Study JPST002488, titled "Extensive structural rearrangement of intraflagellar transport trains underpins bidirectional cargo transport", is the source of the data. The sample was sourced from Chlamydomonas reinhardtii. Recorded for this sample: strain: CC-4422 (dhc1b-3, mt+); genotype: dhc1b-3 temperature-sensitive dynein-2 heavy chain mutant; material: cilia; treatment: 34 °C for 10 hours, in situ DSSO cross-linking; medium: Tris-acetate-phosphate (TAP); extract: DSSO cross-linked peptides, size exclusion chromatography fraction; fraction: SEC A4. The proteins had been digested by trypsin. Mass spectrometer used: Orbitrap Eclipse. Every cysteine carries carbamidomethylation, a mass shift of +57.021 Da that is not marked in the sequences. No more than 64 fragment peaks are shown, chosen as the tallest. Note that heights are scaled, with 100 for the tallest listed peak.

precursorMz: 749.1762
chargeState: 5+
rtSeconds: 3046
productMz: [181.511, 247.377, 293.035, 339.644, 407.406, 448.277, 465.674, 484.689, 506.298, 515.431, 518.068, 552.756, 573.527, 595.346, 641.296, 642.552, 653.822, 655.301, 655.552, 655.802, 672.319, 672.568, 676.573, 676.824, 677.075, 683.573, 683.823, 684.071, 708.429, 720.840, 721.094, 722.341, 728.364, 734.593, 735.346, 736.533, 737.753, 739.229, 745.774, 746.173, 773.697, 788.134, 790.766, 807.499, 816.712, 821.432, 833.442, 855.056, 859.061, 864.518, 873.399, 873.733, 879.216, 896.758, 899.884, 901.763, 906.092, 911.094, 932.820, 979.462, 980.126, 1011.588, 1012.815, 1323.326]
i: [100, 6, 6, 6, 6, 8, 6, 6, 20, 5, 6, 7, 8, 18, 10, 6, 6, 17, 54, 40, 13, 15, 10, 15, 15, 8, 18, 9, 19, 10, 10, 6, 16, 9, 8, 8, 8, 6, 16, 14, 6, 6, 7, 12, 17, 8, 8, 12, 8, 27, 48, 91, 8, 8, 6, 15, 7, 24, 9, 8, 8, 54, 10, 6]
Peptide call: TDKDQQQDGHGADILDRHSSLENGIFGVLFTLSK - 60%
Neutral mass: 3740.845 Da
Fragment annotation: b24^3 iso1 = 873.733 | y9 = 1011.588 | b24^3 = 873.399 | y8 = 864.518 | b25^3 = 911.094 | y9^2 = 506.298 | y6 = 708.429 | y5 = 595.346 | precursor-NH3^5 = 745.774 | y7 = 807.499 | y4 = 448.277